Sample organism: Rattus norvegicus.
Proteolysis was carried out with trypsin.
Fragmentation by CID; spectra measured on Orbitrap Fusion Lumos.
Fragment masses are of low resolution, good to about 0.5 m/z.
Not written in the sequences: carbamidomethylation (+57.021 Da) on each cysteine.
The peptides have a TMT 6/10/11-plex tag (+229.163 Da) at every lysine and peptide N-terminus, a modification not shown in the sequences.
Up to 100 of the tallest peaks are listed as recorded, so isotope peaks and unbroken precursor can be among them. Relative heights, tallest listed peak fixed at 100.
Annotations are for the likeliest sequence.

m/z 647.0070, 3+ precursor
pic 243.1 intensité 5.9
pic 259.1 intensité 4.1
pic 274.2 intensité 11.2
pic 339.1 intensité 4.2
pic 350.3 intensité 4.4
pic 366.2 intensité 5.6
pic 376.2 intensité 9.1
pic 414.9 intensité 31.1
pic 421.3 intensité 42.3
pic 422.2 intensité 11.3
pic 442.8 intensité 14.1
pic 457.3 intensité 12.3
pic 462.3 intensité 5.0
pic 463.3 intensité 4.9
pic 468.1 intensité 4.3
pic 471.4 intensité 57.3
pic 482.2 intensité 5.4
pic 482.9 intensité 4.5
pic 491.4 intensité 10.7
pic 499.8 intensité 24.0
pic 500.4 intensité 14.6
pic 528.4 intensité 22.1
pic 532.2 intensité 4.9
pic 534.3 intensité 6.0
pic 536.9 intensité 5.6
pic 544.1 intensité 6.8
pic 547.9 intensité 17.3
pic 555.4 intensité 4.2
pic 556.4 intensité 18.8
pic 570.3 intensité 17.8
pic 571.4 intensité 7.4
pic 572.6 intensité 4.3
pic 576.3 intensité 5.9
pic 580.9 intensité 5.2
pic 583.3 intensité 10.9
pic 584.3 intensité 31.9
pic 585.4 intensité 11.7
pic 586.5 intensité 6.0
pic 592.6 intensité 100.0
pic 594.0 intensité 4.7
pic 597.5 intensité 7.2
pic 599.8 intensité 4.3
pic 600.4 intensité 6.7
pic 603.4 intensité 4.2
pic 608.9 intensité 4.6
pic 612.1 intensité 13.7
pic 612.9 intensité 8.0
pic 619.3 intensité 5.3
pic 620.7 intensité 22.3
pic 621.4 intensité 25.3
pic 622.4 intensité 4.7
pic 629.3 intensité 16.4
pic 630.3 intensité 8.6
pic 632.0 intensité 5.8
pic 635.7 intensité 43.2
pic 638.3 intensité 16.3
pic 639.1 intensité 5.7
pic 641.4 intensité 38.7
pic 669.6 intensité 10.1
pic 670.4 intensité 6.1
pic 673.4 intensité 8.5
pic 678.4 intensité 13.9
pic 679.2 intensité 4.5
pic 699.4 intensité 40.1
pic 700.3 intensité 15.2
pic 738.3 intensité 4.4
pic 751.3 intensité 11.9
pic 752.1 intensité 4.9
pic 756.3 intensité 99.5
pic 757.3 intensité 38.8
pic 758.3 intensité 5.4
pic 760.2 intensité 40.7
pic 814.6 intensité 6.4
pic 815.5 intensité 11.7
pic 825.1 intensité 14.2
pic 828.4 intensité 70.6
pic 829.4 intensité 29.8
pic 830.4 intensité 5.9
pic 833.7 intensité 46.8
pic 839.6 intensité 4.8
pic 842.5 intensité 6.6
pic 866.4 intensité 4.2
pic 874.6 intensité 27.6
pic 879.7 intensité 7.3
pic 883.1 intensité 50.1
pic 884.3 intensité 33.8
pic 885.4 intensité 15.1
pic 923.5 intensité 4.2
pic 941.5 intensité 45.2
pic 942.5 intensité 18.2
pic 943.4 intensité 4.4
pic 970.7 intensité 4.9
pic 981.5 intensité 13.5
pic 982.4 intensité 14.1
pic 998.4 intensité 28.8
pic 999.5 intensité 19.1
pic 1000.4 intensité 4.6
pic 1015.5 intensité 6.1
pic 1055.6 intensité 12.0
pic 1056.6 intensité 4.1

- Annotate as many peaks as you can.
  - y2 +VR, 274.2
- y3 +F, 421.3
- y4 +Y, 584.3
- y6 +GD, 756.3
- y7^2 +Q, 442.8
- y8 +N, 998.4
- y8^2, 499.8
- y9^2 +L, 556.4
- b2 +QV, 457.3
- b3 +L, 570.3
- b5 +EE, 828.4
- b6 +L, 941.5
- b6^2, 471.4
- b7 +N, 1055.6
- b7^2, 528.4
- b8^2 +Q, 592.6
- b10^2 +GD, 678.4
- b11^2 +Y, 760.2
- b12^2 +F, 833.7
- b13^2 +V, 883.1
- y6-18, 738.3
- b6-18, 923.5
- b8-18^2, 583.3
- y10^2 or b9^2, 620.7
- b4 or y5, 699.4
- y3 isotope, 422.2
- b3 isotope, 571.4
- y4 isotope, 585.4
- y6 isotope, 757.3
- b5 isotope, 829.4
- b6 isotope, 942.5
- y8 isotope, 999.5
- b7 isotope, 1056.6

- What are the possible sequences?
  QVLEELNQGDYFVR
Confidence: 98%
Could also be: -

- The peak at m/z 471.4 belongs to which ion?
  m/z 471.4 is due to b6^2, that is, the first 6 residues (QVLEEL), charge 2+.

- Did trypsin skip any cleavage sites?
  None present.